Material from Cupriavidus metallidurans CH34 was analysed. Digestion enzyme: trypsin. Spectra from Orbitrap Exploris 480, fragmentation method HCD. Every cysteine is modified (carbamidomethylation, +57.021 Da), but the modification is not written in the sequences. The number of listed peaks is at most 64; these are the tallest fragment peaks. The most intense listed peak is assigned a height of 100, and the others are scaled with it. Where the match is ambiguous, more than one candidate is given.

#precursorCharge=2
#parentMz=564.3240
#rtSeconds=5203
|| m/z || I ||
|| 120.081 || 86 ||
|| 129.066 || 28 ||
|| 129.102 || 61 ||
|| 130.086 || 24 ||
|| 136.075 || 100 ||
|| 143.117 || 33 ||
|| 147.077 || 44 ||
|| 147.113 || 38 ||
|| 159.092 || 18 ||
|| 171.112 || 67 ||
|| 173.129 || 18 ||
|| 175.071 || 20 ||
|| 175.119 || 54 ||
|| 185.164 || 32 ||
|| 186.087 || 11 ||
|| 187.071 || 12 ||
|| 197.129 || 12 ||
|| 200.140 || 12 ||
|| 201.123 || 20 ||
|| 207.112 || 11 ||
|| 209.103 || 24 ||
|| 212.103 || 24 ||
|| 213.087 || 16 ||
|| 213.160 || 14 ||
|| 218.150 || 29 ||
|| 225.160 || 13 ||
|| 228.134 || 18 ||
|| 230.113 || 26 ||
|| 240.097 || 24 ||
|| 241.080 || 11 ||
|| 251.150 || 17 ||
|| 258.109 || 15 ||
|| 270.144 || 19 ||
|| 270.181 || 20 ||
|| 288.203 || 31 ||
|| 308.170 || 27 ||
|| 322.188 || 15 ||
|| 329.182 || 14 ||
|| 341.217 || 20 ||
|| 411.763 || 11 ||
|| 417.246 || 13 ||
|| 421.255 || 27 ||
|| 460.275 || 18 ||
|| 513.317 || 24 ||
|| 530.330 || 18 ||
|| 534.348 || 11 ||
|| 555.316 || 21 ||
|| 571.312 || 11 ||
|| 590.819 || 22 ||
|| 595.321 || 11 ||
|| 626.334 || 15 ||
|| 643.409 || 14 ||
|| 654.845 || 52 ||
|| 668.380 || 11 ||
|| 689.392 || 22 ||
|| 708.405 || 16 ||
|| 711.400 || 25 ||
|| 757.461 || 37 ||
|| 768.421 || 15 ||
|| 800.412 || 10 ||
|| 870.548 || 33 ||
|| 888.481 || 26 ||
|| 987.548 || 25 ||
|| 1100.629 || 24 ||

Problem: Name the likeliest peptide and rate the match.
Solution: QEINLIELR - 99%

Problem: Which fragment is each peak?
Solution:
  175.119 y1
  230.113 a2
  240.097 b2-H2O
  241.080 b2-NH3
  258.109 b2
  288.203 y2
  341.217 INL internal
  417.246 y3
  530.330 y4
  555.316 parent-H2O 2+
  643.409 y5
  711.400 b6
  757.461 y6
  870.548 y7

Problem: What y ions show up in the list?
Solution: y1, y2, y3, y4, y5, y6 and y7.